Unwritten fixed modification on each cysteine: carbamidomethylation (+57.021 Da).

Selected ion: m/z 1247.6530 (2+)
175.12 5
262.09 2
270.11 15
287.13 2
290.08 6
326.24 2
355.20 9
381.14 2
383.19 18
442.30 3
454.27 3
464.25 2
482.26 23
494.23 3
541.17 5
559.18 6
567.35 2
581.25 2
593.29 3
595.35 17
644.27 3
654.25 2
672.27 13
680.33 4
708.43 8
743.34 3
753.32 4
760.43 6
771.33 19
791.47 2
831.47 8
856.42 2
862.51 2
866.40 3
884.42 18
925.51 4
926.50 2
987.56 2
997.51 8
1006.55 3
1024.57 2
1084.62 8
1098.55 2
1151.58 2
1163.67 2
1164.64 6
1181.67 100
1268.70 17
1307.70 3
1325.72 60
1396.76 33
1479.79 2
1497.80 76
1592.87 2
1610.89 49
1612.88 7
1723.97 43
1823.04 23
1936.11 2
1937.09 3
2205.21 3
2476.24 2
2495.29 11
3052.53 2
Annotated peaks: y1 +R at 175.12, y7 at 760.43, y8 +A at 831.47, y10 +GV at 987.56, y11 +P at 1084.62, y12 +P at 1181.67, y13 +S at 1268.70, y14 +G at 1325.72, y15 +A at 1396.76, y16 +T at 1497.80, y17 +I at 1610.89, y18 +I at 1723.97, y19 +V at 1823.04, y20 +I at 1936.11, y23 +PGD at 2205.21, b2 +CE at 290.08, b5 +PGD at 559.18, b6 +I at 672.27, b7 +V at 771.33, b8 +I at 884.42, b9 +I at 997.51, b10 +T at 1098.55, y12-H2O at 1163.67, y12-NH3 at 1164.64, y16-H2O at 1479.79, y17-H2O at 1592.87, b5-H2O at 541.17, b6-H2O at 654.25, b7-H2O at 753.32, b8-H2O at 866.40, b11-H2O at 1151.58, a2 at 262.09, a6 at 644.27, a7 at 743.34, a8 at 856.42, int. PGD at 270.11, int. IVI at 326.24, int. PGDI at 383.19, int. PGDIV at 482.26, int. PGDIVI at 595.35
Peptide: CEPGDIVIITAGSPPGVAGTTNLVR
Probability correct: 0.99
PTMs: only the fixed ones
Molecular formula: C107H180N30O36S
Calculated mass: 2493.2897 Da
Precursor mass error: +0.7 ppm
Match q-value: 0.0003
Taxon: Streptomyces rimosus
Precursor neutral mass: 2493.291 Da
Order not fixed by the main ion series: C1-E2, P3-D5, G16-V17, G19-V24

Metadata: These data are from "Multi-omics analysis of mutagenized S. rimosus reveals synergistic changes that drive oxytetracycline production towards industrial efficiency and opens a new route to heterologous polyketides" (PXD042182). Source species: Streptomyces rimosus subsp. rimosus. Sample details: material: cells. Enzyme used for proteolysis: trypsin. Acquisition was done on Q Exactive HF. Charge deconvolution was applied to those fragments whose charge was readable.